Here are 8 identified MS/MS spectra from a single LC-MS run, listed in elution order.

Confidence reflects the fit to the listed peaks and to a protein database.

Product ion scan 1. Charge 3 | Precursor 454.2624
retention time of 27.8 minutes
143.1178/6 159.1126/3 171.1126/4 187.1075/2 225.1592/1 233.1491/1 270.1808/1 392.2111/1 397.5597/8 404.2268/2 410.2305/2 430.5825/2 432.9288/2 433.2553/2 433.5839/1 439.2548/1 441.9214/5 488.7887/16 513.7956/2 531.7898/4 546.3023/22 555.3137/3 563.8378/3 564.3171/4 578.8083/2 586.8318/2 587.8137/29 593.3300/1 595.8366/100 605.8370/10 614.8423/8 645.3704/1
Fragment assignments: {"439.2548": "y7++", "488.7887": "y8++ +V", "546.3023": "y9++ +D", "595.8366": "y10++ +V", "397.5597": "y10+++", "645.3704": "y11++ +V", "430.5825": "y11+++", "171.1126": "b2 +AV", "270.1808": "b3 +V", "563.8378": "y10-CH4SO++", "586.8318": "y10-H2O++", "143.1178": "a2", "432.9288": "p-CH4SO+++"}
Possible sequences:
- AVVDVRIGM(+15.99)TRK - 0.90

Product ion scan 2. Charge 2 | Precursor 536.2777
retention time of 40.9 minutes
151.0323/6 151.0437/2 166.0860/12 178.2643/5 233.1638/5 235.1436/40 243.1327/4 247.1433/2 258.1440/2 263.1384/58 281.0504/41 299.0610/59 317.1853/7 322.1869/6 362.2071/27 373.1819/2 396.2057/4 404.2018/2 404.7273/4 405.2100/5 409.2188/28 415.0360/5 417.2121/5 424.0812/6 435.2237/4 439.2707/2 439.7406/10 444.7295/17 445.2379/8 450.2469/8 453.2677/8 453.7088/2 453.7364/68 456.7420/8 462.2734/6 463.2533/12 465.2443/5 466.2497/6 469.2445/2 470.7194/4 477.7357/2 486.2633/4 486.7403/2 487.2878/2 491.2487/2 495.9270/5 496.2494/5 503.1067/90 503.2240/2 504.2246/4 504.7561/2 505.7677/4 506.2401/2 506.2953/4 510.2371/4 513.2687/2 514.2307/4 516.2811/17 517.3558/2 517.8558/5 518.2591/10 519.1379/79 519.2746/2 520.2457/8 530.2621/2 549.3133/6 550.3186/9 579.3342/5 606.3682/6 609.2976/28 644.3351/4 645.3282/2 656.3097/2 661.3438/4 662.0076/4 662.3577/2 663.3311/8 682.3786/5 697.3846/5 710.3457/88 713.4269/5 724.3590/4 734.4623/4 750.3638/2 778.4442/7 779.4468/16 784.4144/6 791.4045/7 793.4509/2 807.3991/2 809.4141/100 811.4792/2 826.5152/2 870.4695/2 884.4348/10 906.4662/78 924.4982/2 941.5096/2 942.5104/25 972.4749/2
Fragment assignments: {"166.0860": "y1 +F", "322.1869": "y2 +R", "409.2188": "y3 +S", "609.2976": "y5 +AE", "710.3457": "y6 +T", "809.4141": "y7 +V", "405.2100": "y7++", "972.4749": "y8 +Y", "486.7403": "y8++", "263.1384": "b2 +VY", "362.2071": "b3 +V", "463.2533": "b4 +T", "663.3311": "b6 +AE", "750.3638": "b7 +S", "906.4662": "b8 +R", "453.7364": "b8++", "520.2457": "y4-H2O", "791.4045": "y7-H2O", "396.2057": "y7-H2O++", "477.7357": "y8-H2O++", "516.2811": "b5-H2O", "645.3282": "b6-H2O", "444.7295": "b8-H2O++", "235.1436": "a2", "373.1819": "ESR internal", "435.2237": "YVTA internal"}
Possible sequences:
- VYVTAESRF - 0.99

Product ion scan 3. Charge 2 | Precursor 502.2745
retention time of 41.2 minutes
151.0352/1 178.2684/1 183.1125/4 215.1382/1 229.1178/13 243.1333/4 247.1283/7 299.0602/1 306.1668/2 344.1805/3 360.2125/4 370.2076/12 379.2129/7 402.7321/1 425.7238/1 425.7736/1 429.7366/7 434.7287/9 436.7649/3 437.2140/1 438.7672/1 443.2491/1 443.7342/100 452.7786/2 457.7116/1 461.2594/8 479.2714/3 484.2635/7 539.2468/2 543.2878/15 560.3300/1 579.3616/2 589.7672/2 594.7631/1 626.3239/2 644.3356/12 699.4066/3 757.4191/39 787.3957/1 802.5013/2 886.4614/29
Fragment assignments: {"247.1283": "y2 +EV", "360.2125": "y3 +L", "461.2594": "y4 +T", "560.3300": "y5 +V", "543.2878": "b5", "644.3356": "b6 +T", "757.4191": "b7 +L", "379.2129": "b7++", "886.4614": "b8 +E", "443.7342": "b8++", "229.1178": "y2-H2O", "443.2491": "y4-H2O", "626.3239": "b6-H2O", "370.2076": "b7-H2O++", "434.7287": "b8-H2O++", "215.1382": "TL internal", "243.1333": "LE internal", "344.1805": "TLE internal"}
Possible sequences:
- RSAEVTLEV - 0.99

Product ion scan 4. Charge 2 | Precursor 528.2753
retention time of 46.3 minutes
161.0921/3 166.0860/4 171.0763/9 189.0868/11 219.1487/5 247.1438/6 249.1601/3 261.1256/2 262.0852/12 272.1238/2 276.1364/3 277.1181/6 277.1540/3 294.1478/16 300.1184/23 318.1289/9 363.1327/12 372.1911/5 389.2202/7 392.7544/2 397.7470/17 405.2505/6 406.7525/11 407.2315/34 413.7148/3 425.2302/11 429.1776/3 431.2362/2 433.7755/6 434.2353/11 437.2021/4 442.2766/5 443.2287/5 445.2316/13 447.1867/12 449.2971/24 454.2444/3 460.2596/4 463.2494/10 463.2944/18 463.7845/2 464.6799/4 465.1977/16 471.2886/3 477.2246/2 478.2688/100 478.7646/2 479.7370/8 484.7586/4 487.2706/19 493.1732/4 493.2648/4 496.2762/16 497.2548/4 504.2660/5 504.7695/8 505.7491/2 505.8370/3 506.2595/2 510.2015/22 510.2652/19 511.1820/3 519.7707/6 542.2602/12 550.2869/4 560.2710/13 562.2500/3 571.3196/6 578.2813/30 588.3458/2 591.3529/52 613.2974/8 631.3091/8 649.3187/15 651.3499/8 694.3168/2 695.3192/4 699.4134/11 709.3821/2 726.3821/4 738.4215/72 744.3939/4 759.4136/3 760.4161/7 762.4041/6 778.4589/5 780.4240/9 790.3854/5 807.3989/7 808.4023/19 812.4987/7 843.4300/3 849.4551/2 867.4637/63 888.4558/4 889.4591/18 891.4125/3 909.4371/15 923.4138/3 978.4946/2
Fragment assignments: {"294.1478": "y2 +M(+15.99)K", "407.2315": "y3 +L", "478.2688": "y4 +A", "591.3529": "y5 +L", "738.4215": "y6 +F", "867.4637": "y7 +E", "434.2353": "y7++", "484.7586": "y8++ +T", "189.0868": "b2 +ST", "318.1289": "b3 +E", "465.1977": "b4 +F", "578.2813": "b5 +L", "649.3187": "b6 +A", "762.4041": "b7 +L", "909.4371": "b8 +M(+15.99)", "276.1364": "y2-H2O", "277.1181": "y2-NH3", "389.2202": "y3-H2O", "460.2596": "y4-H2O", "849.4551": "y7-H2O", "425.2302": "y7-H2O++", "171.0763": "b2-H2O", "300.1184": "b3-H2O", "447.1867": "b4-H2O", "560.2710": "b5-H2O", "631.3091": "b6-H2O", "744.3939": "b7-H2O", "161.0921": "a2", "437.2021": "a4", "550.2869": "a5", "496.2762": "p-CH4SO++", "261.1256": "LM(+15.99) internal"}
Possible sequences:
- STEFLALM(+15.99)K - 0.99
Probably mixed in: VFIRGGEEF/2 at m/z 527.27, with y1 166.0860, b2 247.1438, y6 694.3168, b7 759.4136, y7 807.3989, b8 888.4558

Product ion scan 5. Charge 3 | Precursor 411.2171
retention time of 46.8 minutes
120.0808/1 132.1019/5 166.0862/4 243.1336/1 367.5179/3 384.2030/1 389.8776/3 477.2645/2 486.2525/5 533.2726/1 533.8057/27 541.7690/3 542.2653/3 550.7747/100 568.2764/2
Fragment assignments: {"132.1019": "y1 +L", "568.2764": "b4", "486.2525": "b7++ +KQF", "550.7747": "b8++ +E", "243.1336": "y2-H2O", "541.7690": "b8-H2O++", "542.2653": "b8-NH3++", "533.2726": "FEKQ internal", "120.0808": "F immonium"}
Possible sequences:
- KYFEKQFEL - 0.90

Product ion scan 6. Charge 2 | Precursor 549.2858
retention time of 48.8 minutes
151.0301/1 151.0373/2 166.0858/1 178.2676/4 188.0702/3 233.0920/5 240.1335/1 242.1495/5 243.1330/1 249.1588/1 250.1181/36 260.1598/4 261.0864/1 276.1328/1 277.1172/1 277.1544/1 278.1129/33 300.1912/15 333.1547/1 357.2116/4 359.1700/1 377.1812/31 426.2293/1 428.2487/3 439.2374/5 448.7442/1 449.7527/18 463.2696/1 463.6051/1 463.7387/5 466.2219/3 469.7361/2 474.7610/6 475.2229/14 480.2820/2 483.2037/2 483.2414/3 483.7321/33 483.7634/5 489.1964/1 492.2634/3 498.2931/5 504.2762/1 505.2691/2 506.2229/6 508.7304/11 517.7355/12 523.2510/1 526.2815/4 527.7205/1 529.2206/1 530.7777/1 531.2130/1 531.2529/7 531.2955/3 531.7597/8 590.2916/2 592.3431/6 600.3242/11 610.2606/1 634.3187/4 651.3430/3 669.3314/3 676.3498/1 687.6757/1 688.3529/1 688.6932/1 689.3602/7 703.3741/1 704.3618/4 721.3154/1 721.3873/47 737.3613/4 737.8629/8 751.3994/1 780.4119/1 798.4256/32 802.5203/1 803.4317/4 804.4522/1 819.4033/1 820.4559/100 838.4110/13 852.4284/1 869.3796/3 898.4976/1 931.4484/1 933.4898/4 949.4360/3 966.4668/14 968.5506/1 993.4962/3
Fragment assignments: {"260.1598": "y2 +QI", "592.3431": "y5 +KGF", "721.3873": "y6 +E", "820.4559": "y7 +V", "492.2634": "y8++ +Y", "278.1129": "b2 +NY", "377.1812": "b3 +V", "506.2229": "b4 +E", "634.3187": "b5 +K", "838.4110": "b7 +GF", "966.4668": "b8 +Q", "483.7321": "b8++", "242.1495": "y2-H2O", "243.1330": "y2-NH3", "703.3741": "y6-H2O", "704.3618": "y6-NH3", "803.4317": "y7-NH3", "261.0864": "b2-NH3", "359.1700": "b3-H2O", "489.1964": "b4-NH3", "949.4360": "b8-NH3", "475.2229": "b8-NH3++", "250.1181": "a2", "276.1328": "FQ internal", "333.1547": "GFQ internal", "357.2116": "VEK internal"}
Possible sequences:
- NYVEKGFQI - 0.99

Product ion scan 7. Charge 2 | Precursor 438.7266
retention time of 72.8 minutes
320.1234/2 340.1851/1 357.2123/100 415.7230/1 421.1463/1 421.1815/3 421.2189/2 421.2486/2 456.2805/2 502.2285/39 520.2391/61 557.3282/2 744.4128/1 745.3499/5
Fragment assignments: {"357.2123": "y3 +PQI", "456.2805": "y4 +V", "557.3282": "y5 +T", "320.1234": "b3 +DGF", "520.2391": "b5 +TV", "745.3499": "b7 +PQ", "340.1851": "y3-NH3", "502.2285": "b5-H2O"}
Possible sequences:
- DGFTVPQI - 0.99

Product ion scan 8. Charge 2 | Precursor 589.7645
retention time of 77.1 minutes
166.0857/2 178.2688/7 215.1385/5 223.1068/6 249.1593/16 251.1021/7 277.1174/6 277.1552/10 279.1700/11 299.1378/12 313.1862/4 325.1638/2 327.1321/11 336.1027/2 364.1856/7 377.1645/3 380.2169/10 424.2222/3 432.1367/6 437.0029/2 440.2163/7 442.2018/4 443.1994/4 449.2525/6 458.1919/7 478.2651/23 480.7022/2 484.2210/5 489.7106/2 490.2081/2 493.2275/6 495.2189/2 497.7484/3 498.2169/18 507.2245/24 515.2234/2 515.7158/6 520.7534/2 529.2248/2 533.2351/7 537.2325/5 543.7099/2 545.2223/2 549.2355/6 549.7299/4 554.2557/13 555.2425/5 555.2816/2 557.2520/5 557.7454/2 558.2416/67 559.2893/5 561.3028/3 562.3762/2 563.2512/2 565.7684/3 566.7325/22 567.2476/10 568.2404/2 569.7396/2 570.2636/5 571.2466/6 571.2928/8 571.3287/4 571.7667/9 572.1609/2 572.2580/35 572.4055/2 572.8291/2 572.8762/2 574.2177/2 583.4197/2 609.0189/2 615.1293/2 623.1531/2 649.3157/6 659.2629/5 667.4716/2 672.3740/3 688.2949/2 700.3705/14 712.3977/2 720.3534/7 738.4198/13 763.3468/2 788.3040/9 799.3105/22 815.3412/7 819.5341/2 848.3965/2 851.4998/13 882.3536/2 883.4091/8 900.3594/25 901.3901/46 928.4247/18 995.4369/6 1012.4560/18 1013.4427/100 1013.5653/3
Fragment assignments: {"166.0857": "y1 +F", "279.1700": "y2 +L", "928.4247": "y9", "251.1021": "b2 +SY", "537.2325": "b6", "900.3594": "b9 +M(+15.99)CL", "1013.4427": "b10 +L", "882.3536": "b9-H2O", "995.4369": "b10-H2O", "223.1068": "a2"}
Possible sequences:
- SYAASGM(+15.99)CLLF - 0.90

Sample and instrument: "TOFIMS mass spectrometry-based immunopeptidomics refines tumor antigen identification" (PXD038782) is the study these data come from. Source species: Homo sapiens. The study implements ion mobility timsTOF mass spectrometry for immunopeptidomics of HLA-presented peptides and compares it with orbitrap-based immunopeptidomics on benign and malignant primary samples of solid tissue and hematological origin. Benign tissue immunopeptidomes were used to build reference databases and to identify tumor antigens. Experimental condition: extract: HLA ligand immunoaffinity purification; method: Orbitrap Fusion Lumos DDA. These peptides were analyzed without prior protease digestion. Fragmented using CID.